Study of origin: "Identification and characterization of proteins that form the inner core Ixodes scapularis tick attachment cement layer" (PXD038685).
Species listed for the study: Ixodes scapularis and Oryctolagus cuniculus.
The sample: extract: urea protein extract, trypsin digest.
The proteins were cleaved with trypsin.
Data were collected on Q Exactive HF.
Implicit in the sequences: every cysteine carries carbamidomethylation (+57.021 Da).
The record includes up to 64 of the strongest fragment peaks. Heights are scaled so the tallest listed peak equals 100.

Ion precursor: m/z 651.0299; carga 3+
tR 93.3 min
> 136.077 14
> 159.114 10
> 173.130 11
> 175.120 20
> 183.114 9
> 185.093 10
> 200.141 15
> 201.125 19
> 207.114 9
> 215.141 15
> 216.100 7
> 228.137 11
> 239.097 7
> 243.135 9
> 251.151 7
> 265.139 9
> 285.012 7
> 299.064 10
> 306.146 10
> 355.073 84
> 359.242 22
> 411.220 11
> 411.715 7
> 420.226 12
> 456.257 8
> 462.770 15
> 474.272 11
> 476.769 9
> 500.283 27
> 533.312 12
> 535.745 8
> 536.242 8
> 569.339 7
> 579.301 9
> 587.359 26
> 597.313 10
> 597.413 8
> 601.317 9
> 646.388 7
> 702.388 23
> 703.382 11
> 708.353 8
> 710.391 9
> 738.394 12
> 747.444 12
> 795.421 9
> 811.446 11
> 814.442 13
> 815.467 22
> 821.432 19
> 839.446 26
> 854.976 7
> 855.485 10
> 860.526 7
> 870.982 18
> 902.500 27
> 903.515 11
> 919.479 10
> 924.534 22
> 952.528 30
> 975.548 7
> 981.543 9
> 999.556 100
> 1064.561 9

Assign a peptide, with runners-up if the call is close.
- IEGRPGQTLPSLDLDALR (prob. 99%)

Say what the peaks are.
int(SL-CO) at 173.13, y1 at 175.12, int(SL-H2O) at 183.11, int(PS) at 185.09, int(SL) at 201.13, a2 at 215.14, b2 at 243.14, y3 at 359.24, b8-H2O(2+) at 411.22, b8-NH3(2+) at 411.72, b8(2+) at 420.23, b4 at 456.26, y4 at 474.27, b9(2+) at 476.77, y9(2+) at 500.28, y5-H2O at 569.34, y5 at 587.36, y6 at 702.39, b7 at 738.39, a8 at 811.45, y7 at 815.47, b8-H2O at 821.43, b8 at 839.45, y16(2+) at 854.98, y8 at 902.50, a9 at 924.53, b9 at 952.53, y9-H2O at 981.54, y9 at 999.56

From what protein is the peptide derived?
pyruvate carboxylase (A0A4D5RFJ4, Ixodes scapularis), residues 908 to 925.

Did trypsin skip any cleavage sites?
No missed sites.

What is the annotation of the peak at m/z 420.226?
That peak, m/z 420.226, is b8(2+): the first 8 residues (IEGRPGQT), charge 2+.